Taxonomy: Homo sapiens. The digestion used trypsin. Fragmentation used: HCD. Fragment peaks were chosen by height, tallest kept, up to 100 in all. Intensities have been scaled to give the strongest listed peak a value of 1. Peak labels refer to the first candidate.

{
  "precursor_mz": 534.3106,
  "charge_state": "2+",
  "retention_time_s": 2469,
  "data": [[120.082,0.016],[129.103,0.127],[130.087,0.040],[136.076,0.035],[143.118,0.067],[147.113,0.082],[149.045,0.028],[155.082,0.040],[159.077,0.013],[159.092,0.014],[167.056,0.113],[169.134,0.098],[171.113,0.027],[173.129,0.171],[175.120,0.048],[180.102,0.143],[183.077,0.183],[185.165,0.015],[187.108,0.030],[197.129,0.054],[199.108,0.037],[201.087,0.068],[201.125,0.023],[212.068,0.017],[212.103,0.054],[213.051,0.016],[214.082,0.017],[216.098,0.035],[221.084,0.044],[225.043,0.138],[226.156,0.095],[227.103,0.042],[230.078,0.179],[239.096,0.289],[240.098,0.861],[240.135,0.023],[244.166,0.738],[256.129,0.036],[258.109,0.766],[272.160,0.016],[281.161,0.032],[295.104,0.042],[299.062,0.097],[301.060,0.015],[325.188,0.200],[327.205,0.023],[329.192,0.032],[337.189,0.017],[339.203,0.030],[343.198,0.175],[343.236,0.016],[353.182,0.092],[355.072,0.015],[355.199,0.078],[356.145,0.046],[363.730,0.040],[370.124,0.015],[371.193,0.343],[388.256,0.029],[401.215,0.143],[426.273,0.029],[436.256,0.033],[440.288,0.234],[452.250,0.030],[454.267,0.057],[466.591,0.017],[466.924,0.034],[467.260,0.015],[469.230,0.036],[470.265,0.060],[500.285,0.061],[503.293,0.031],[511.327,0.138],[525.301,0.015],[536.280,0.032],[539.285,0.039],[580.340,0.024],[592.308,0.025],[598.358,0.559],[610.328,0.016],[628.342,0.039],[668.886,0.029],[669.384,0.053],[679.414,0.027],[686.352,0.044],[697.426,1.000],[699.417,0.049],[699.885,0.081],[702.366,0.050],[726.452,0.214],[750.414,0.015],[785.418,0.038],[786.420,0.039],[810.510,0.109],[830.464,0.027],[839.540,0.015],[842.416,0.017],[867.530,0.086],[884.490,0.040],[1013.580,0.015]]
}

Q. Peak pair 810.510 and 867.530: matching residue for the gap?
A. The residue mass of glycine (G) is 57.021, which matches the gap of 57.020.

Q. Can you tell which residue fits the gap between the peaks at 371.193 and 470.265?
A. The step is 99.072; valine (V) has residue mass 99.068 and matches it.

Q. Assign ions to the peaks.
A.
147.113,y1 +K
244.166,y2 +P
343.236,y3 +V
440.288,y4 +P
511.327,y5 +A
598.358,y6 +S
697.426,y7 +V
810.510,y8 +I
867.530,y9 +G
201.087,b2 +[+42.0106]-GT
258.109,b3 +G
371.193,b4 +I
470.265,b5 +V
129.103,y1-H2O
130.087,y1-NH3
226.156,y2-H2O
679.414,y7-H2O
183.077,b2-H2O
240.098,b3-H2O
353.182,b4-H2O
452.250,b5-H2O
539.285,b6-H2O
343.198,a4
525.301,parent-H2O 2+
143.118,internal-GI-CO
159.077,internal-TG
169.134,internal-PV-CO
171.113,internal-GI
187.108,internal-VS
197.129,internal-PV
256.129,internal-SAP
272.160,internal-TGI
355.199,internal-VSAP

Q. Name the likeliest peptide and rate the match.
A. [+42.0106]-GTGIVSAPVPK (firm, 99%)

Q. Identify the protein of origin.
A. Small ribosomal subunit protein uS5 (RPS2, P15880), residues 201 to 211.

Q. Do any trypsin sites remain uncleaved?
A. Zero missed sites.

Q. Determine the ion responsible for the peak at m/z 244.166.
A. The peak at m/z 244.166 is the ion y2, which here means the last 2 residues (PK), charge 1+.

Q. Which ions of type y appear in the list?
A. y1, y2, y3, y4, y5, y6, y7, y8 and y9.